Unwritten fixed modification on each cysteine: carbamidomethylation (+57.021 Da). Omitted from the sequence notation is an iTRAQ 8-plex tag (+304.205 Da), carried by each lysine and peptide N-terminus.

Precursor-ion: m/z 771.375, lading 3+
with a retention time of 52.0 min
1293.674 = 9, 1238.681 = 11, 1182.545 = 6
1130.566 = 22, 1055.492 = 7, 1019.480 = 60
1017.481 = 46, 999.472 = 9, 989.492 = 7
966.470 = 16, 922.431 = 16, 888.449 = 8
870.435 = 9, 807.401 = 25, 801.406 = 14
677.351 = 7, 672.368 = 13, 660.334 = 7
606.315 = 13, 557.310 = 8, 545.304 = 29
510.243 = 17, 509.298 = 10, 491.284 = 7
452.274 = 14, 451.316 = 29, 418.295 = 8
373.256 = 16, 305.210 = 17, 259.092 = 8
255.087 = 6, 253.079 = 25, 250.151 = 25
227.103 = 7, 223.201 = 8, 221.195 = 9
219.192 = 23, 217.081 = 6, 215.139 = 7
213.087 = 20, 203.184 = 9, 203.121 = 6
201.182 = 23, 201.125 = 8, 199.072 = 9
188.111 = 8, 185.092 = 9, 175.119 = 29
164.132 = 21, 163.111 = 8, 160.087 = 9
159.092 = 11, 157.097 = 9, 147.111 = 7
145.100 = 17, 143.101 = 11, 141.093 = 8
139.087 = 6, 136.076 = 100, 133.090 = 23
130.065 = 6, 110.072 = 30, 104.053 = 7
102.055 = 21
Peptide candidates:
  FGYESELYPDFDGDVVR (99%)
Modified residues: only the fixed ones; Elemental formula: C99[13C]7H150N23[15N]O34; Calculated monoisotopic mass: 2311.0951 Da; Matched intensity: 53%; Backbone bonds with an ion: 14 of 16; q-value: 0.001
Labelled peaks:
| m/z | ion |
|---|---|
| 102.055 | imm(E) |
| 136.076 | imm(Y) |
| 175.119 | y1 |
| 185.092 | internal PD-CO |
| 199.072 | internal ES-H2O |
| 213.087 | internal PD |
| 217.081 | internal ES |
| 373.256 | y3 |
| 452.274 | b1 |
| 491.284 | b2-H2O |
| 509.298 | b2 |
| 510.243 | y9(2+) |
| 545.304 | y5 |
| 660.334 | y6 |
| 672.368 | b3 |
| 801.406 | b4 |
| 807.401 | y7 |
| 870.435 | b5-H2O |
| 888.449 | b5 |
| 922.431 | y8 |
| 989.492 | a6 |
| 999.472 | b6-H2O |
| 1017.481 | b6 |
| 1019.480 | y9 |
| 1130.566 | b7 |
| 1182.545 | y10 |

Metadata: The origin of the sample is Penaeus vannamei. Sample details: material: hepatopancreas; treatment: white spot syndrome virus infection; time: 12 h post infection. Proteins were proteolysed with trypsin. Instrument used: Q Exactive HF.